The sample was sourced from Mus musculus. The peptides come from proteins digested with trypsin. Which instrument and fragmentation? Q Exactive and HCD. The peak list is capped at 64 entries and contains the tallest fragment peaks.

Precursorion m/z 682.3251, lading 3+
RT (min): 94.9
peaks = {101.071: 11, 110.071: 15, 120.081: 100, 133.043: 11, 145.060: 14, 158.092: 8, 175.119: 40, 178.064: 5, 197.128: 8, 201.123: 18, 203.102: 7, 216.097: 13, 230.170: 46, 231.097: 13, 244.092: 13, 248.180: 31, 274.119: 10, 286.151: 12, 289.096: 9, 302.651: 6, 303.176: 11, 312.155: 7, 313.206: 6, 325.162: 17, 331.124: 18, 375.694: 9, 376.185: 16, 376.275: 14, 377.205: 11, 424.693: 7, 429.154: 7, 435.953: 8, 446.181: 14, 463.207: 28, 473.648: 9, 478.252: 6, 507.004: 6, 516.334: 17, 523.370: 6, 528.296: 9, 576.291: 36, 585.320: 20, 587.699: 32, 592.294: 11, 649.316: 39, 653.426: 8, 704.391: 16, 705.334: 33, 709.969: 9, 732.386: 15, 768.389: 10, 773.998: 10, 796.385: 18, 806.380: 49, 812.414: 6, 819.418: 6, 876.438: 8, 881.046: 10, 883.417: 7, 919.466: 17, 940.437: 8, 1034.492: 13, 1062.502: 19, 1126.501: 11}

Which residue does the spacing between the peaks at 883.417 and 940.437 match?
Peak-to-peak difference 57.020; matches glycine (G), residue mass 57.021.

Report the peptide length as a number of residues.
16 residues long.

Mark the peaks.
175.119	y1
303.176	y2
463.207	y3
576.291	y4
705.334	y5
806.380	y6
919.466	y7
1034.492	y8
377.205	b1
478.252	b2
592.294	b3
649.316	b4
796.385	b5
883.417	b6
940.437	b7
1126.501	b9
158.092	y1-NH3
286.151	y2-NH3
446.181	y3-NH3
528.296	b3-CH4SO
585.320	b4-CH4SO
732.386	b5-CH4SO
819.418	b6-CH4SO
876.438	b7-CH4SO
1062.502	b9-CH4SO
768.389	a5
145.060	int(SG)
203.102	int(TE-CO)
216.097	int(TN)
231.097	int(TE)
244.092	int(GAD)
274.119	int(IC(+57.02))
289.096	int(C(+57.02)Q)
331.124	int(SGAD)
101.071	imm. Q
120.081	imm. F
133.043	imm. C(cam)
230.170	intact tag

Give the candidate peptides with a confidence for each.
(+229.16)-M(+15.99)TNGFSGADLTEIC(+57.02)QR
Estimated probability: 99%

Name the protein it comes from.
Transitional endoplasmic reticulum ATPase (Vcp, Q01853), residues 678 to 693.

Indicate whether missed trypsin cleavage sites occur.
No.

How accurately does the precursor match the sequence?
Using the theoretical m/z of 682.3258, one obtains an error of -1.1 ppm.